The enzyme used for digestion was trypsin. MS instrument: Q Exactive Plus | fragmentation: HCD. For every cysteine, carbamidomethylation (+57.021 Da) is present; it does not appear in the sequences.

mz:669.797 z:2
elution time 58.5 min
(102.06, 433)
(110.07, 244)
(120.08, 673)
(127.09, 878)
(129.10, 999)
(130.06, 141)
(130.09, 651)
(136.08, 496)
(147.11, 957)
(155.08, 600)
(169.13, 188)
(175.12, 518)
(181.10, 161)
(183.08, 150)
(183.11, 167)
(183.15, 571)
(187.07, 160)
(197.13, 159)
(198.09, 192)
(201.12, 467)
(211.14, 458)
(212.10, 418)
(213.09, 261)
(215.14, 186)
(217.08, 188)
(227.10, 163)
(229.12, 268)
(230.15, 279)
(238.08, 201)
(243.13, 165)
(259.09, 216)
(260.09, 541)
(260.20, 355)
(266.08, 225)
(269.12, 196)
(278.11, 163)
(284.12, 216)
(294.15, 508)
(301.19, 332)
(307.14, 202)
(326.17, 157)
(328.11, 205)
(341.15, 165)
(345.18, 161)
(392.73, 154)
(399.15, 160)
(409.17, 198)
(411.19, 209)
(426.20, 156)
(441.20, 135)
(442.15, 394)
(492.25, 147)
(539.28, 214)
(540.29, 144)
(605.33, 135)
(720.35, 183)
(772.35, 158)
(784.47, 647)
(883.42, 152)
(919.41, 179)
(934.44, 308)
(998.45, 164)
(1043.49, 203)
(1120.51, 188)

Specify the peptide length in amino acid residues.
The peptide is 12 residues long.

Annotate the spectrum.
y1+ +K 147.11
y2+ +M[+15.9949] 294.15
y3+ +D 409.17
y7+ 883.42
y8+ +D 998.45
b2+ +GP 155.08
b3+ +G 212.10
b4+ +E 341.15
y1-H2O+ 129.10
y1-NH3+ 130.09
y2-CH4SO+ 230.15
y3-CH4SO+ 345.18
y4-CH4SO+ 492.25
y10-CH4SO+ 1120.51
a2+ 127.09
int(PGE) 284.12
int(PGED) 399.15
E immonium 102.06
F immonium 120.08

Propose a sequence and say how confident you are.
GPGEDVDLFDM[+15.9949]K
Certainty: very strong, 99%

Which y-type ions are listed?
y1, y2, y3, y7 and y8.

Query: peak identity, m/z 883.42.
The m/z 883.42 peak is y7+, meaning the last 7 residues (VDLFDMK), charge 1+.

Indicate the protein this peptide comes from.
Centromere protein N (CENPN, Q96H22), residues 91 to 102.